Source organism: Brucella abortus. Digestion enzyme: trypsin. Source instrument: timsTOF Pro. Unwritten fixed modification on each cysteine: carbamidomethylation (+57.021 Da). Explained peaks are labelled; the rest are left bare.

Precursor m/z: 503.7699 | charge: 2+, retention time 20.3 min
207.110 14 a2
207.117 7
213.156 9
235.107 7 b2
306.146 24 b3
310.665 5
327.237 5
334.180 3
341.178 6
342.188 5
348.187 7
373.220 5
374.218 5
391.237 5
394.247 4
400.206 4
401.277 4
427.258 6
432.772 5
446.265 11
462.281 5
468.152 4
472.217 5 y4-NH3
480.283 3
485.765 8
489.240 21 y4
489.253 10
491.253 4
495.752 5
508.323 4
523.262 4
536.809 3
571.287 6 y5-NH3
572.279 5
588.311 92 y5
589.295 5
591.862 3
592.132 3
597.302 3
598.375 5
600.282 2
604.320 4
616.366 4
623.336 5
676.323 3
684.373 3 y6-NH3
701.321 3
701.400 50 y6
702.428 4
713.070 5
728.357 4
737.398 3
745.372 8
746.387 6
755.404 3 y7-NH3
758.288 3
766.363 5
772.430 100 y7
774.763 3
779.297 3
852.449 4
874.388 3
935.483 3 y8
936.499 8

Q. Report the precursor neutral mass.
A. (m/z − 1.00728) × 2 = 1005.525 Da.

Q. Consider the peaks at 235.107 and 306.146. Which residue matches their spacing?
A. The distance between the peaks is 71.039, which fits the residue mass of alanine (A), 71.037.

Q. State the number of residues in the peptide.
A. Length: 9 residues.

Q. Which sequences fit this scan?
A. AYAIVNAER, probability 99%

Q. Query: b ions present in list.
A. b2 and b3.

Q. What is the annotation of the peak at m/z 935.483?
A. The ion at m/z 935.483 is y8, corresponding to the last 8 residues (YAIVNAER), charge 1+.